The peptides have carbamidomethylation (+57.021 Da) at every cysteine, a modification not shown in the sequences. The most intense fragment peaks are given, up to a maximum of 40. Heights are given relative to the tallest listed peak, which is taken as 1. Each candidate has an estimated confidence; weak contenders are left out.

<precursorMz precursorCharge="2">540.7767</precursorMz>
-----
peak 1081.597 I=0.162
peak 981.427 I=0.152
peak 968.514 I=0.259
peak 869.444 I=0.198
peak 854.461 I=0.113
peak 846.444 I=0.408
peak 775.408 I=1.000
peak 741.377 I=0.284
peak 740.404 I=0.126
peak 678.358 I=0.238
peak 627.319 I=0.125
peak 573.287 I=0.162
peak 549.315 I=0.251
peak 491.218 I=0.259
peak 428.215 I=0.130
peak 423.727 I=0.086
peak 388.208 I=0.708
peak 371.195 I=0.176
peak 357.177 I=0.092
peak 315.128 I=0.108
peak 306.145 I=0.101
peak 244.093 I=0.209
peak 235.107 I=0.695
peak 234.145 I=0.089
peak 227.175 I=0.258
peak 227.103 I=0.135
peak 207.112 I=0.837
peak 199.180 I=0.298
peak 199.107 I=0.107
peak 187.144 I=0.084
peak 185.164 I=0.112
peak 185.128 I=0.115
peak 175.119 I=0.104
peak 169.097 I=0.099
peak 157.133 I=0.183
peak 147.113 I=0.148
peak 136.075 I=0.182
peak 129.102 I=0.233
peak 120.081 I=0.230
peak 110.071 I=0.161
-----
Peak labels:
175.119	y1 +R
549.315	y4 +FIN
678.358	y5 +E
775.408	y6 +P
388.208	y6++
846.444	y7 +A
423.727	y7++
235.107	b2 +SF
306.145	b3 +A
207.112	a2
169.097	int. AP
199.107	int. PE-CO
227.103	int. PE
120.081	immonium F
Putative IDs:
1) SFAPEFINR: about even, 50%
2) SFAPEFLNR: about even, 50%
The I/L forms fit the peaks equally well.
Observed mass: 1079.539 Da
Further peaks fit a co-eluting peptide: LADQIIVELNAAHSK, charge 3, m/z 541.30; its peaks: y1 147.113, b2 185.128, y2 234.145, b4 428.215, y6 627.319, y7 740.404, y8 869.444, y9 968.514, y10 1081.597

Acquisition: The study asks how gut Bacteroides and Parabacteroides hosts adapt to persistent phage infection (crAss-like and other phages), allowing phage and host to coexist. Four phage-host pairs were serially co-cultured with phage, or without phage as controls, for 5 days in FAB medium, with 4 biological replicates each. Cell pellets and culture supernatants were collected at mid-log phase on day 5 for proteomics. Peptides were generated by digestion with trypsin. Run on Orbitrap Exploris 480, fragmented with HCD.